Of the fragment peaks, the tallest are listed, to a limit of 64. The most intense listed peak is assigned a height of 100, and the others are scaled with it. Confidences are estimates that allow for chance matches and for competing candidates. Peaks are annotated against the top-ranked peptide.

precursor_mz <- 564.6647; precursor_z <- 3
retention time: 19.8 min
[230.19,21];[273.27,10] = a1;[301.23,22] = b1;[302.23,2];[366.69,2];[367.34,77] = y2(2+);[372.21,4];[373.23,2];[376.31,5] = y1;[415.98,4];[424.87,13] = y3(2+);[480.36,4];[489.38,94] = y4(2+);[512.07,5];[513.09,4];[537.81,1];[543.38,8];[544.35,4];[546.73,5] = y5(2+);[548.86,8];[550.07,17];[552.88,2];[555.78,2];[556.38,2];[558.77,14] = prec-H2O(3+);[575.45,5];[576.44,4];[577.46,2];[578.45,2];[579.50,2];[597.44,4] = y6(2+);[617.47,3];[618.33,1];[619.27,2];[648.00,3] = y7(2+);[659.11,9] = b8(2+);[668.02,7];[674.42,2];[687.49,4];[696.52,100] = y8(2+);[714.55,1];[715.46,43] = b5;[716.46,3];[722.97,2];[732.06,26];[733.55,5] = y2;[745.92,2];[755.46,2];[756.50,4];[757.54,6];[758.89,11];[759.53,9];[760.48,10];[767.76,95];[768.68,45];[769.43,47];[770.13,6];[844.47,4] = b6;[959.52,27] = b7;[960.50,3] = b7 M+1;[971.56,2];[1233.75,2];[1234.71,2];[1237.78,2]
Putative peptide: [TMT6plex]-APTTDEDK[TMT6plex]K[TMT6plex]
Confidence: 99%
PTMs: a TMT 6/10/11-plex tag on the N-terminus, a TMT 6/10/11-plex tag on K8 and a TMT 6/10/11-plex tag on K9 | Elemental formula: C65[13C]12H129N14[15N]3O24 | Theoretical neutral mass: 1690.9710 Da | Precursor mass error: +0.7 ppm | Intensity explained: 52% | Observed mass: 1690.972 Da

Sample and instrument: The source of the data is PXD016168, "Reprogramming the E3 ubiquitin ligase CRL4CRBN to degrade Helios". The sample comes from Homo sapiens. Sample conditions: run type: fraction series; strain: Jurkat; material: cells; health: T-cell acute lymphoblastic leukemia cell line; time: 4 hours; tmt channels: vehicle (DMSO) x3, ALV1 1 µM, ALV2 1 µM; fraction: 15. The enzyme used for digestion was trypsin. These are CID spectra acquired on Orbitrap Fusion Lumos. Expect fragment mass errors of up to 0.5 m/z.